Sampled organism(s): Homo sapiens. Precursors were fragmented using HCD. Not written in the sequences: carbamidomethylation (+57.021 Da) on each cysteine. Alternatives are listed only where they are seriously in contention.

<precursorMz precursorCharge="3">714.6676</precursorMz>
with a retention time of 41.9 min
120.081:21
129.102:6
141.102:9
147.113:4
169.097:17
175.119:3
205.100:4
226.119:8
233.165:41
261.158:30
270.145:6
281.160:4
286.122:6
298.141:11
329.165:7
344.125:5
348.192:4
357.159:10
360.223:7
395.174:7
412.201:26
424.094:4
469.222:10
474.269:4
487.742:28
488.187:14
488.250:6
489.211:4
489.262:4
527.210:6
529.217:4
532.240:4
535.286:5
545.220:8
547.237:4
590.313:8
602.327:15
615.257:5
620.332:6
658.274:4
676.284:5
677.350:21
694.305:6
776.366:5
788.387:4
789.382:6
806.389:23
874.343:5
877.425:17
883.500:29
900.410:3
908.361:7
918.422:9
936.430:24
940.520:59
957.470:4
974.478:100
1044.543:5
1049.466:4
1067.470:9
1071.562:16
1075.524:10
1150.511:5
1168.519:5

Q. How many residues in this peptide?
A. 20 residues long.

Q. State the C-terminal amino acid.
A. K (lysine).

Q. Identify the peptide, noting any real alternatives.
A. LFSSDSGIEMTPAESTEVNK
Confidence: firm, 99%

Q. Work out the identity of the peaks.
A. 120.081: F immonium, 129.102: y1-18, 141.102: int PA-28, 147.113: y1, 169.097: int PA, 233.165: a2, 261.158: b2, 270.145: int TPA, 298.141: int PAE, 348.192: b3, 360.223: y3, 487.742: y9^2+, 489.262: y4, 532.240: b5-18, 590.313: y5, 615.257: int PAESTE, 677.350: y6, 694.305: b7, 789.382: b8-18, 806.389: y7, 877.425: y8, 918.422: b9-18, 936.430: b9, 974.478: y9, 1049.466: b10-18, 1067.470: b10, 1075.524: y10, 1150.511: b11-18, 1168.519: b11

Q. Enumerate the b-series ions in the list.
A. b2, b3, b7, b9, b10 and b11.

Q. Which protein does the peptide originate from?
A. Reticulon-1 (RTN1, Q16799), residues 161 to 180.

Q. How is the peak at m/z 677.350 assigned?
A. m/z 677.350 is labelled y6, which refers to the last 6 residues (STEVNK), charge 1+.